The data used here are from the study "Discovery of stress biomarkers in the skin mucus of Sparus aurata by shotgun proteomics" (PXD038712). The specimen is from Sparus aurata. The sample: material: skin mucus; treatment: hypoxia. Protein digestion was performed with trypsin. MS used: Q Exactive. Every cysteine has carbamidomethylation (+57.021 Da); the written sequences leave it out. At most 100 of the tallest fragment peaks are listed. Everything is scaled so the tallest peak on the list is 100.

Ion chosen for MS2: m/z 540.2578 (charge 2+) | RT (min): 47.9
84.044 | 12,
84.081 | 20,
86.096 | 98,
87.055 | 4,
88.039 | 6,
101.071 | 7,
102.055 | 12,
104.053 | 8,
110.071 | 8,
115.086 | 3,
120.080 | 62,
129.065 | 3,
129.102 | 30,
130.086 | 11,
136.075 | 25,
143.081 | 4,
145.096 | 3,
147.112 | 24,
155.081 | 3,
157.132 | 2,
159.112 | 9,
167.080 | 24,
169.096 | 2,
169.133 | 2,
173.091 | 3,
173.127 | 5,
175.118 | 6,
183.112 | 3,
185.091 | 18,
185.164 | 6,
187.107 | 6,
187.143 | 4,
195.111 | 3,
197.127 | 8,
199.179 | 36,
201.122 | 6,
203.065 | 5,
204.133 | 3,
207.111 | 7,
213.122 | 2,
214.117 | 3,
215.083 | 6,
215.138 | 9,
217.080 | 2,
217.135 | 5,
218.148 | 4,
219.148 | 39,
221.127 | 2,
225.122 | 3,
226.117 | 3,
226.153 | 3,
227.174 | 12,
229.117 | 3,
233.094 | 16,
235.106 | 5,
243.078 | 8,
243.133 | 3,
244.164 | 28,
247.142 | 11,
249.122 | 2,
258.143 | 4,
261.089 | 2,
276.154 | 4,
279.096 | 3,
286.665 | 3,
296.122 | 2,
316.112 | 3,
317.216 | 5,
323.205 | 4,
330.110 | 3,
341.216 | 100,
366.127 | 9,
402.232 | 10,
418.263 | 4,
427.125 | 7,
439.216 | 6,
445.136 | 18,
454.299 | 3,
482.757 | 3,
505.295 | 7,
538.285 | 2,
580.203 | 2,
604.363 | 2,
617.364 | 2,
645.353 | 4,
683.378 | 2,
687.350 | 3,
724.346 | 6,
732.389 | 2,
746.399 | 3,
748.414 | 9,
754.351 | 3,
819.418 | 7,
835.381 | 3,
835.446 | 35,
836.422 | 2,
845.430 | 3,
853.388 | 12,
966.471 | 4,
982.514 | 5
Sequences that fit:
1) EMSDYIPPK (confidence 0.99)
Formula: C48H74N10O16S
Calculated mass: 1078.5005 Da
Precursor error: +0.5 ppm
Matched intensity: 46%
Bond coverage: 7 of 8
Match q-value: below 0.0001
Source protein: High mobility group protein B2 (hmgb2b, A0A671UKL0)
Position in protein: 74-82
Organism: Sparus aurata
Residues whose order the peaks leave open: E1-M2
Annotated peaks: 84.04 -> imm. E-H2O; 84.08 -> imm. K-NH3; 86.10 -> imm. L/I; 88.04 -> imm. D; 102.06 -> a1; 104.05 -> imm. M; 129.10 -> y1-H2O; 130.09 -> y1-NH3; 136.08 -> imm. Y; 147.11 -> y1; 226.15 -> y2-H2O; 233.09 -> a2; 243.08 -> b2-H2O; 244.16 -> y2; 261.09 -> b2; 323.21 -> y3-H2O; 330.11 -> b3-H2O; 341.22 -> y3; 366.13 -> int. SDY; 445.14 -> b4-H2O; 454.30 -> y4; 617.36 -> y5; 732.39 -> y6; 819.42 -> y7